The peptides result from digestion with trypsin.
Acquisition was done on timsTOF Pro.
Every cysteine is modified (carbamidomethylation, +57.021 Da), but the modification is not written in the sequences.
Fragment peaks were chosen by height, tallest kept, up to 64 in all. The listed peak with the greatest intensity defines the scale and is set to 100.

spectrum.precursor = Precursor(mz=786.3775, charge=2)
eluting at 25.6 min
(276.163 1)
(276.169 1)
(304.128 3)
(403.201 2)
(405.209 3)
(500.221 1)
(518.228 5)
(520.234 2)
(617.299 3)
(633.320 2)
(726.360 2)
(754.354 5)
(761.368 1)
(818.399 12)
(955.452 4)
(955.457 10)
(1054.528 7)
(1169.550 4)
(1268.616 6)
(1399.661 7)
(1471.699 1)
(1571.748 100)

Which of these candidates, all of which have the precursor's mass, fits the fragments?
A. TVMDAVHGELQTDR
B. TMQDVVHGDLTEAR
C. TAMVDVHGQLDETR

C; TAMVDVHGQLDETR. Matched ions (b and y): 7 for A, 1 for B and 16 for C.

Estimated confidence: 0.99
Labelled peaks:
y2+ 276.169
b3+ 304.128
b4+ 403.201
y3+ 405.209
b5-H2O+ 500.221
b5+ 518.228
y4+ 520.234
b6+ 617.299
y5+ 633.320
a7+ 726.360
b7+ 754.354
y6+ 761.368
y7+ 818.399
y8+ 955.457
y9+ 1054.528
y10+ 1169.550
y11+ 1268.616
y12+ 1399.661
precursor+ 1571.748